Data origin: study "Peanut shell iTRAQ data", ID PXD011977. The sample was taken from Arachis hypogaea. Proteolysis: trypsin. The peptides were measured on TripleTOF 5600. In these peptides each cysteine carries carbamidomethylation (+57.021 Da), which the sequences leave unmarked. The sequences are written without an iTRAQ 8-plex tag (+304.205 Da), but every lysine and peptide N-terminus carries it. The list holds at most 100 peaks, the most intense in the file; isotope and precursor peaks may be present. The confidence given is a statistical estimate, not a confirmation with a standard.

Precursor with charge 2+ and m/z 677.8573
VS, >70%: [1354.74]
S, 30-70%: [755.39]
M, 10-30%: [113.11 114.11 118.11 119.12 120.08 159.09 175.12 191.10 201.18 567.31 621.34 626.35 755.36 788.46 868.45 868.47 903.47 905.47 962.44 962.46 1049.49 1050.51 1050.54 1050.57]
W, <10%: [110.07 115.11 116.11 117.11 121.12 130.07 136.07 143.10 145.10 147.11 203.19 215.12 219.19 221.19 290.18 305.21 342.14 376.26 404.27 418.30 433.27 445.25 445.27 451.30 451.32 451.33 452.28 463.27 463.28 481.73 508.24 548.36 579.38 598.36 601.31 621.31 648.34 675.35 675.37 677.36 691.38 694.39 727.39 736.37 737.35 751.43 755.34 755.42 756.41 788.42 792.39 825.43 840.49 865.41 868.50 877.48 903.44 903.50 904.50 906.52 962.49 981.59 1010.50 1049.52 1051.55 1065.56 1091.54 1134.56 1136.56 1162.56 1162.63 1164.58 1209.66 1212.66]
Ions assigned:
m/z 175.12: y1
m/z 675.37: y6
m/z 788.46: y7
m/z 903.47: y8
m/z 452.28: b1
m/z 567.31: b2
m/z 751.43: b4
m/z 1010.50: b6
m/z 215.12: y2-NH3
m/z 1162.63: b8-H2O
m/z 1354.74: prec
m/z 305.21: whole tag
m/z 113.11: reporter ion
m/z 114.11: reporter ion
m/z 115.11: reporter ion
m/z 116.11: reporter ion
m/z 117.11: reporter ion
m/z 118.11: reporter ion
m/z 119.12: reporter ion
m/z 121.12: reporter ion
Best match: FDLAMQLGR - 0.90
Calculated monoisotopic mass: 1353.7382 Da | Explained intensity: 30% | Bonds covered: 6 of 8 | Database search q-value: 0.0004 | Observed mass: 1353.700 Da